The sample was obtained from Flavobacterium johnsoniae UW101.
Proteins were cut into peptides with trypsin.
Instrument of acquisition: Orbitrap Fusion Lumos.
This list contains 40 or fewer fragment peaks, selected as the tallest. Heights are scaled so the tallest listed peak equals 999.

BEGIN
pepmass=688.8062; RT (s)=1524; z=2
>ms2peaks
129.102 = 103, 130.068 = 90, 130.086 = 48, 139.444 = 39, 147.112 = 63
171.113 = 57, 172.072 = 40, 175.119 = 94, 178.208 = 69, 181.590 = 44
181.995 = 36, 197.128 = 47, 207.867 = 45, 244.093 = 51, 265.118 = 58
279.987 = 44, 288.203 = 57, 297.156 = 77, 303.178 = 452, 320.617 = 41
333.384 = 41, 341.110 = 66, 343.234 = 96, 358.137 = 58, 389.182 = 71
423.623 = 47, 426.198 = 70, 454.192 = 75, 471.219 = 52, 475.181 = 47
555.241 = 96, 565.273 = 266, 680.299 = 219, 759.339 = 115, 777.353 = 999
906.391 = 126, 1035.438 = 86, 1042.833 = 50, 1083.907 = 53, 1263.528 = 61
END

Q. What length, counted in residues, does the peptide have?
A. 12 residues in total.

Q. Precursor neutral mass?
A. 1375.598 Da, which is the difference m/z − 1.00728 multiplied by 2.

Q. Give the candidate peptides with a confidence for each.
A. LGGNEEPDFDQR
Reliability: 99%

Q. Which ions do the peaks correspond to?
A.
175.119: y1+
303.178: y2+
565.273: y4+
680.299: y5+
777.353: y6+
389.182: y6++
906.391: y7+
1035.438: y8+
1263.528: y11+
171.113: b2+
471.219: b5+
759.339: y6-H2O+
454.192: b5-NH3+
172.072: internal GN
244.093: internal NE
358.137: internal GGNE
475.181: internal PDFD

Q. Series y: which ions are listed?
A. y1, y2, y4, y5, y6, y7, y8 and y11.

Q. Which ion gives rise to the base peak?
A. mz=777.353; ion=y6+; description=the last 6 residues (PDFDQR), charge 1+

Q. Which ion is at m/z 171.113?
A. At m/z 171.113 the ion is b2+, which denotes the first 2 residues (LG), charge 1+.

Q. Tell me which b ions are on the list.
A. b2 and b5.